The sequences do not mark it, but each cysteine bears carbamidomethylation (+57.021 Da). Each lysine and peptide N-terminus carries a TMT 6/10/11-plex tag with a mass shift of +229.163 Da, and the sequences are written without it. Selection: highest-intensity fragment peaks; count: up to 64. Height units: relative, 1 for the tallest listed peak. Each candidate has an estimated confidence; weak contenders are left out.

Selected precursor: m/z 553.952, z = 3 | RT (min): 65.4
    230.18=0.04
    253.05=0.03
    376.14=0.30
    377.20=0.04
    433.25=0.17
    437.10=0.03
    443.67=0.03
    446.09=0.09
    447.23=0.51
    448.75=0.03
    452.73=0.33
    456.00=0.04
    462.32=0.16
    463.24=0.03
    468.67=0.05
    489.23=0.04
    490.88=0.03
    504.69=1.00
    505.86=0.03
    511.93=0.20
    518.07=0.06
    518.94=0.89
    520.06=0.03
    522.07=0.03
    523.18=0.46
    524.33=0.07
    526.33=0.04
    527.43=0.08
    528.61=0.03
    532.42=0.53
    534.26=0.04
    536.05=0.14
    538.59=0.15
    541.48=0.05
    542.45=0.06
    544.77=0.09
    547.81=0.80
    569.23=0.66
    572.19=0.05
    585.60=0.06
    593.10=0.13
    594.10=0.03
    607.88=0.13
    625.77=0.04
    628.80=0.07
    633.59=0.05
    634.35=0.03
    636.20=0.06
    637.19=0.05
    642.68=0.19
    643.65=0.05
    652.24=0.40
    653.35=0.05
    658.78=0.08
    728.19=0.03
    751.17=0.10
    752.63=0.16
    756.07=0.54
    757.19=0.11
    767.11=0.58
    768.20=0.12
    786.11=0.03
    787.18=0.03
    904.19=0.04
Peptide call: SEFYHDEFK
Conf.: very high
Chemical formula: C72[13C]8H112N14[15N]2O22; Calculated mass: 1658.8346 Da; Cleavages seen: 7 of 8; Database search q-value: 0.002; From protein: Gigaxonin (Gan, Q8CA72); Position in protein: 492-500; Stretches of unproven order: S1-E2
Peak labels:
y1 376.14
y1 iso1 377.20
b2 446.09
b5++ 447.23
y5++ 452.73
b6++ 504.69
y2 523.18
y2 iso1 524.33
y6++ 534.26
precursor-H2O+++ 547.81
b7++ 569.23
b3 593.10
b3 iso1 594.10
y7++ 607.88
b8++ 642.68
y3 652.24
y3 iso1 653.35
b4 756.07
b4 iso1 757.19
y4 767.11
y4 iso1 768.20

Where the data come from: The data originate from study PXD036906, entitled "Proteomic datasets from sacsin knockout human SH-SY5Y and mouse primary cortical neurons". Species: Mus musculus. The protein sample was treated with trypsin for digestion. MS2 fragmentation method: CID. Fragment m/z values are accurate only to about 0.5.